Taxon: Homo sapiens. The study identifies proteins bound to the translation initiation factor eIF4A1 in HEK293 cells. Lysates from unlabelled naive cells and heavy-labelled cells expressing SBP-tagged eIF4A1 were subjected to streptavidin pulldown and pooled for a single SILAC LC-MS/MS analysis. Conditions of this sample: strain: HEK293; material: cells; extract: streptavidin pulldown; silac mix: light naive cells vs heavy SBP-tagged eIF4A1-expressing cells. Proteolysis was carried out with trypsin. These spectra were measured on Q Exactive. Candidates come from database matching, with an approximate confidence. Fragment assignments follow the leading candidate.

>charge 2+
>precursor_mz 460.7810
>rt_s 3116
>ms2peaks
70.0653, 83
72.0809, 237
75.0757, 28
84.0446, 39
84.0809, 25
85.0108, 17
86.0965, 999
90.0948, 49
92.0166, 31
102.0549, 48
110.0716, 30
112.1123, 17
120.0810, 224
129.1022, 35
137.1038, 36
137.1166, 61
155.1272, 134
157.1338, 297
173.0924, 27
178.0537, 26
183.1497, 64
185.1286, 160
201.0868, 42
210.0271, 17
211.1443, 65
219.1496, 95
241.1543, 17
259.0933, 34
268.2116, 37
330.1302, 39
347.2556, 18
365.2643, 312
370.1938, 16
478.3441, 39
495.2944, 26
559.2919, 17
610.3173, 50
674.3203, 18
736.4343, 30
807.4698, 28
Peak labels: L/I immonium = 86.0965 | y3 = 365.2643 | a2 = 157.1338 | b2 = 185.1286 | y1 = 155.1272 | P immonium = 70.0653 | int(IP) = 211.1443 | int(IP-28) = 183.1497 | y1-18 = 137.1166 | E immonium = 102.0549 | int(AE) = 201.0868 | int(AEE) = 330.1302 | y4 = 478.3441 | E-18 immonium = 84.0446 | y2 = 268.2116 | int(EE) = 259.0933 | y6 = 736.4343 | y7 = 807.4698 | int(AE-28) = 173.0924 | y3-18 = 347.2556
Top candidate: LAEEIPLK[Label:13C(6)15N(2)]
Conf.: 99%
PTMs: a heavy SILAC label on K8
Formula: C36[13C]6H73N7[15N]2O13
Precursor mass error: +0.5 ppm
Intensity explained: 72%
Protein match: Insulin-like growth factor 2 mRNA-binding protein 2 (IGF2BP2, Q9Y6M1)
Residues whose order the peaks leave open: none